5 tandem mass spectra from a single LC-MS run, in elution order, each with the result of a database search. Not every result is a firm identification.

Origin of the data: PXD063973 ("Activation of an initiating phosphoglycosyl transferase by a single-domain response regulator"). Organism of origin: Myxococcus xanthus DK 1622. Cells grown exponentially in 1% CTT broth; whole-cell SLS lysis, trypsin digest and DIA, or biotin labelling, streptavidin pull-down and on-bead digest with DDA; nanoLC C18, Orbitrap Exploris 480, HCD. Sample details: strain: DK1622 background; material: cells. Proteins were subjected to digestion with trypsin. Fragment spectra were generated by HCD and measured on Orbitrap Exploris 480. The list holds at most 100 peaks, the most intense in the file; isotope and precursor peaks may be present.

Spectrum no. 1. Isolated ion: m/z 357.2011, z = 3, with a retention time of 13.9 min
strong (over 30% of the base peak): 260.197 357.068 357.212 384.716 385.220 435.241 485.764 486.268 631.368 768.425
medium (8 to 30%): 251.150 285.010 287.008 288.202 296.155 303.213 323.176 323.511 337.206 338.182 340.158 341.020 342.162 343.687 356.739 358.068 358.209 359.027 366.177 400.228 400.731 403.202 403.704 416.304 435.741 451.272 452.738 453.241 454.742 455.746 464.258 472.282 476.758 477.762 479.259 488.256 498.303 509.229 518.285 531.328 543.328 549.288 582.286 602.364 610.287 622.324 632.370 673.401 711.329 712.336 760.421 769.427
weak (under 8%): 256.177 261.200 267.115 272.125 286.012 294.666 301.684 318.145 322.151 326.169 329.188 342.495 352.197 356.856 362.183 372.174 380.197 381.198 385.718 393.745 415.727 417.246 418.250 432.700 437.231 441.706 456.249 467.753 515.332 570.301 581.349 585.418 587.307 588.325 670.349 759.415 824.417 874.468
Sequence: VTTHLEELK (99%)
Organism: Myxococcus xanthus
Matched peaks: y2 at 260.20 | y2 13C at 261.20 | internal THL at 352.20 | internal LEE at 372.17 | y6++ at 384.72 | y6++ 13C at 385.22 | y6++ 13C2 at 385.72 | y7++ at 435.24 | y7++ 13C at 435.74 | b8-H2O++ at 453.24 | y8-H2O++ at 476.76 | y8++ at 485.76 | y8++ 13C at 486.27 | y4 at 518.29 | y5 at 631.37 | y5 13C at 632.37 | y6 at 768.43 | y6 13C at 769.43

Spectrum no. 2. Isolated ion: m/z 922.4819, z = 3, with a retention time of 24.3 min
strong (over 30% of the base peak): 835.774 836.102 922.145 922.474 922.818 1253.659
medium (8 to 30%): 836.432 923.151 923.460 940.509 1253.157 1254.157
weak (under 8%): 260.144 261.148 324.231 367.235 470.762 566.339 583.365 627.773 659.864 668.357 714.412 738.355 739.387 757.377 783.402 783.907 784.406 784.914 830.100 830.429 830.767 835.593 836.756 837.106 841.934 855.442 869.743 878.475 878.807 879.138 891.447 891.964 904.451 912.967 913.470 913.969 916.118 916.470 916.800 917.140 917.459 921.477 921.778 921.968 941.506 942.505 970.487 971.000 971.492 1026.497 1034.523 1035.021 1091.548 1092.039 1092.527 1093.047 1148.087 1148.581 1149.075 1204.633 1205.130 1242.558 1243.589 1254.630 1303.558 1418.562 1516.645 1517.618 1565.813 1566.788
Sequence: MKPLLNQGTVDRIENDPEPVTLER picked at isotope +1 (90%)
Organism: Myxococcus xanthus
Matched peaks: b2 at 260.14 | b2 13C at 261.15 | internal PLL at 324.23 | y8++ at 470.76 | b5-NH3 at 566.34 | b5 at 583.37 | b12-H2O++ at 668.36 | y6 at 714.41 | y22+++ at 835.77 | y22+++ 13C at 836.10 | y22+++ 13C2 at 836.43 | y14++ at 841.93 | b15++ at 855.44 | y23+++ at 878.48 | y23+++ 13C at 878.81 | y23+++ 13C2 at 879.14 | y15++ at 891.45 | b16-NH3++ at 904.45 | b16++ at 912.97 | b16++ 13C at 913.47 | b16++ 13C2 at 913.97 | parent-NH3+++ at 916.47 | parent-NH3+++ 13C at 916.80 | parent-NH3+++ 13C2 at 917.14 | parent+++ at 922.15 | parent+++ 13C at 922.47 | y8 at 940.51 | y8 13C at 941.51 | y8 13C2 at 942.51 | y17++ at 970.49 | y18++ at 1034.52 | y18++ 13C at 1035.02 | y19++ at 1091.55 | y20++ at 1148.09 | y20++ 13C at 1148.58 | y20++ 13C2 at 1149.08 | y21++ at 1204.63 | y21++ 13C at 1205.13 | y22++ at 1253.16 | y22++ 13C at 1253.66 | y22++ 13C2 at 1254.16

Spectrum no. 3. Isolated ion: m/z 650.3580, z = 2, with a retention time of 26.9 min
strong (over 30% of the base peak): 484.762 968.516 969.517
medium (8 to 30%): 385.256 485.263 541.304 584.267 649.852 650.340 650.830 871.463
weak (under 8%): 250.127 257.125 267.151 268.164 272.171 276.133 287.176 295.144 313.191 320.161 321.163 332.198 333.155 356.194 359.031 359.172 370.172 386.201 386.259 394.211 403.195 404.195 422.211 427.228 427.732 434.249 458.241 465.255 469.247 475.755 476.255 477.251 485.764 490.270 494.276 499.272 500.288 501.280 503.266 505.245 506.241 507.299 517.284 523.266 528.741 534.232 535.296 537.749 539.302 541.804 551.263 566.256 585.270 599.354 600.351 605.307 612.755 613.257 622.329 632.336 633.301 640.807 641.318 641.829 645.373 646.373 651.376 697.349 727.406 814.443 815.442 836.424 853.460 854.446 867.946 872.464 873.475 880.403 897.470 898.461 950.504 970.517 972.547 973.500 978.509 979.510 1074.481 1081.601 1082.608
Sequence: AFLPGSQVDIRP (99%)
Organism: Myxococcus xanthus
Matched peaks: internal LPG at 268.16 | y2 at 272.17 | b3 at 332.20 | internal PGSQ at 370.17 | y3 at 385.26 | y3 13C at 386.26 | y8-H2O++ at 427.23 | y8-H2O++ 13C at 427.73 | y9-H2O++ at 475.76 | y9-H2O++ 13C at 476.26 | y9++ at 484.76 | y9++ 13C at 485.26 | y9++ 13C2 at 485.76 | y10++ at 541.30 | y10++ 13C at 541.80 | internal PGSQVD at 584.27 | internal PGSQVD 13C at 585.27 | y5 at 599.35 | y6 at 727.41 | y7 at 814.44 | y7 13C at 815.44 | y8-H2O at 853.46 | y8 at 871.46 | y8 13C at 872.46 | y8 13C2 at 873.48 | y9-H2O at 950.50 | y9 at 968.52 | y9 13C at 969.52 | y9 13C2 at 970.52 | y10 at 1081.60 | y10 13C at 1082.61

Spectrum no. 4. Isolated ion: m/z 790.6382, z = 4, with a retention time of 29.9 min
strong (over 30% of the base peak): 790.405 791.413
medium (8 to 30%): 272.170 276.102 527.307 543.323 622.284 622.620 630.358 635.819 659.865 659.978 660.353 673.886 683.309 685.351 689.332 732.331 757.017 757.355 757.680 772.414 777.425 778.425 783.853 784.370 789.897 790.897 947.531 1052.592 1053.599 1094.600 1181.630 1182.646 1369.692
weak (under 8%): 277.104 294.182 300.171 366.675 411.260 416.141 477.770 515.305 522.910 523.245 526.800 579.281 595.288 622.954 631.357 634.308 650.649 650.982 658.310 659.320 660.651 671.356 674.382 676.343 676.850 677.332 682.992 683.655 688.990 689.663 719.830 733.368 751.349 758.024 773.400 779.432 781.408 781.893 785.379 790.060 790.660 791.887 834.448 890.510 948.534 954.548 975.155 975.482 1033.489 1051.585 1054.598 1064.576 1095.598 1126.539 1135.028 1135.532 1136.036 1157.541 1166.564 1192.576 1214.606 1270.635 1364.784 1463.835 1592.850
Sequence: HVTGEAHPPDYPHQPSN[+0.9840]ISFGIFSPLTGR (60%); alternatively HVTGEAHPPDYPHQPSNISFGIFSPLTGR picked at isotope +1 (25%); alternatively something else (15%)
Organism: Myxococcus xanthus
Matched peaks under the best match: y5++ at 272.17 | b7++ at 366.68 | b14+++ at 522.91 | b14+++ 13C at 523.25 | y5 at 543.32 | b6 at 595.29 | y6 at 630.36 | y6 13C at 631.36 | b13++ at 719.83 | b7 at 732.33 | y7 at 777.43 | y7 13C at 778.43 | y7 13C2 at 779.43 | b14++ at 783.85 | y8 at 890.51 | y9 at 947.53 | y9 13C at 948.53 | b19++ at 1033.49 | y10 at 1094.60 | y10 13C at 1095.60 | y21-NH3++ at 1157.54 | y11 at 1181.63 | y22++ at 1214.61

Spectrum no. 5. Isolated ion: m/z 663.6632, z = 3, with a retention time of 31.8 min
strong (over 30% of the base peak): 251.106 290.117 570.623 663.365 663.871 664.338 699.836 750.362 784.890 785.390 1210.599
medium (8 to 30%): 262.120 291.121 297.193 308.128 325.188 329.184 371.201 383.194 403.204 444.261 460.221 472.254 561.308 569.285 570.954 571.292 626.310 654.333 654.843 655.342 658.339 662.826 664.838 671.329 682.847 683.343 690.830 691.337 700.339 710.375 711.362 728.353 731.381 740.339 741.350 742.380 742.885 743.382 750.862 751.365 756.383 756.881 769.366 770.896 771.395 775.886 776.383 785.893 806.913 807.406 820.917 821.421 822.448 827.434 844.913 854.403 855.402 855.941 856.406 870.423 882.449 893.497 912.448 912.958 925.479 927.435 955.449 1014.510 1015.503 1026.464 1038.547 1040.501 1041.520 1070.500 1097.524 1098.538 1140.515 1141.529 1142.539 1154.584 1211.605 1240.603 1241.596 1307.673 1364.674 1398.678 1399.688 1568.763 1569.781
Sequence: FGGPIGDVRDPETGLGIGTM (99%)
Organism: Myxococcus xanthus
Matched peaks: y2 at 251.11 | b3 at 262.12 | y3-H2O at 290.12 | y3-H2O 13C at 291.12 | y3 at 308.13 | internal GGPI at 325.19 | internal TGLG at 329.18 | internal PIGD at 383.19 | y4-H2O at 403.20 | a5 at 444.26 | y5-H2O at 460.22 | b5 at 472.25 | b13++ at 671.33 | b14-H2O++ at 690.83 | b14-H2O++ 13C at 691.34 | b14++ at 699.84 | b14++ 13C at 700.34 | y8-H2O at 731.38 | y15-H2O++ at 750.36 | y15-H2O++ 13C at 750.86 | y15-H2O++ 13C2 at 751.37 | b15++ at 756.38 | b15++ 13C at 756.88 | b16-H2O++ at 775.89 | b16-H2O++ 13C at 776.38 | b16++ at 784.89 | b16++ 13C at 785.39 | b16++ 13C2 at 785.89 | y16-H2O++ at 806.91 | b9-NH3 at 882.45 | y19-H2O++ at 912.45 | y19-H2O++ 13C at 912.96 | b10 at 1014.51 | b12 at 1240.60 | b12 13C at 1241.60 | b14 at 1398.68 | b14 13C at 1399.69 | b16 at 1568.76